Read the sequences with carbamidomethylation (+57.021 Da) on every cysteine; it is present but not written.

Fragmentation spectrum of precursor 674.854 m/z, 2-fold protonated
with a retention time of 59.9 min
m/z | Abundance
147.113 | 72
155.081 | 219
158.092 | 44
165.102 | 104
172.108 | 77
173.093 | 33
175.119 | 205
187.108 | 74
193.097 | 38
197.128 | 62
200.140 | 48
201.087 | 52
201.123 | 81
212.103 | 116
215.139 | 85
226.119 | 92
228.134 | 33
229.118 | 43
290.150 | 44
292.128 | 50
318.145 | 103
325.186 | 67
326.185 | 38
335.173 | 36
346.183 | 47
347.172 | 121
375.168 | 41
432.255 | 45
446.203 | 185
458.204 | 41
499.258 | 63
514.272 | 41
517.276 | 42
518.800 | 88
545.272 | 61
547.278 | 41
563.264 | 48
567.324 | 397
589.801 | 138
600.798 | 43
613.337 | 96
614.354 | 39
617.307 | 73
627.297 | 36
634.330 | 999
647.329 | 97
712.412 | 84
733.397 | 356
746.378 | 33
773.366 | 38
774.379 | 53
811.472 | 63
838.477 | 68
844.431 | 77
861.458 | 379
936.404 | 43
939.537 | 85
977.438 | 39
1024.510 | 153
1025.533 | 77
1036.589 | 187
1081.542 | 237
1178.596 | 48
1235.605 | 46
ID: IGPGYQVPYAQR (0.99)
Mods: none
Elemental formula: C62H93N17O17
Calculated monoisotopic mass: 1347.6935 Da
Explained intensity: 56%
Cleavages seen: 8 of 11
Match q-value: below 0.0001
Organism: Cupriavidus metallidurans
Measured neutral mass: 1347.693 Da
Order not fixed by the main ion series: P8-Q11
Peak identities:
- 155.081: internal-GP
- 158.092: y1-NH3
- 175.119: y1
- 197.128: internal-VP
- 200.140: internal-QV-CO
- 212.103: internal-GPG
- 228.134: internal-QV
- 292.128: internal-YQ
- 318.145: internal-PGY
- 325.186: b4
- 375.168: internal-GPGY
- 446.203: internal-PGYQ
- 545.272: internal-PGYQV
- 589.801: y10^2+
- 617.307: y5-NH3
- 634.330: y5
- 733.397: y6
- 844.431: y7-NH3
- 861.458: y7
- 1024.510: y8
- 1081.542: y9
- 1178.596: y10
- 1235.605: y11
Another precursor seems to contribute: DVPPGAVVVGNPAR, charge 2, m/z 674.37; its peaks: y5 514.272, y6 613.337, y7 712.412, y8 811.472, y10 939.537, y11 1036.589

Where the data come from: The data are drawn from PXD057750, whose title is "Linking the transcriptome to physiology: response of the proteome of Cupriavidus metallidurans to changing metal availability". Sampled organism(s): Cupriavidus metallidurans CH34. Sample details: medium: Tris-buffered mineral salt medium with sodium gluconate. The proteins underwent trypsin digestion. Fragment spectra were generated by HCD and measured on Orbitrap Exploris 480.